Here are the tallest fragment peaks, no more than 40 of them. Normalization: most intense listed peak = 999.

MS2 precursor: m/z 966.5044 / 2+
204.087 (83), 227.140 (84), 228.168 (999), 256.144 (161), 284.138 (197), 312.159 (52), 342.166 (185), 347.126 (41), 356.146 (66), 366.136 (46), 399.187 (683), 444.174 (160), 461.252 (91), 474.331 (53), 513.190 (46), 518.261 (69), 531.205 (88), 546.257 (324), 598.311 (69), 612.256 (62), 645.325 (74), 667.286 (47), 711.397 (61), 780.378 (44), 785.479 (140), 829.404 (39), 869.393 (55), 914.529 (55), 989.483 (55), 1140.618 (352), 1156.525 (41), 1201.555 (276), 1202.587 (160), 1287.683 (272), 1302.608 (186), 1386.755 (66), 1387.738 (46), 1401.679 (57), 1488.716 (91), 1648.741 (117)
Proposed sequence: (fo)-VVDGFVFPEEPVDLLTK
Match confidence: fairly confident, 90%
Close rivals: none found
Modifications: formylation on the N-terminus; Elemental formula: C91H138N18O28; Error: +0.8 ppm; Share of listed intensity explained: 42%; Bond coverage: 9 of 16; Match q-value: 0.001; Protein: Carboxylic ester hydrolase (CES5A, F7C7A8); Protein positions: 313-329; Taxon: Equus caballus; Order not fixed by the main ion series: V1-V2, P8-E9, P11-D13, L14-K17
Marked peaks: b2 = 227.14 | b3 = 342.17 | internal PEE = 356.15 | b4 = 399.19 | y4 = 474.33 | a5 = 518.26 | b5 = 546.26 | b6 = 645.33 | y7 = 785.48 | y8 = 914.53 | y10 = 1140.62 | y11 = 1287.68 | y12 = 1386.76

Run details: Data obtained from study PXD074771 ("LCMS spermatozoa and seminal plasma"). Organism of origin: Equus caballus. Paired proteomic comparison of seminal plasma and spermatozoa fractions obtained from the same ejaculates of adult stallions. The aim is to compare abundance-based functional specialization between the two semen compartments. Ejaculates separated into seminal plasma and sperm pellet; proteins digested and analysed by Vanquish nanoLC with Orbitrap Exploris 240 in DDA mode; Sequest HT search against horse UniProt proteome, 1% FDR. Experimental condition: material: seminal plasma. The protease here was trypsin. The spectra were recorded with HCD fragmentation.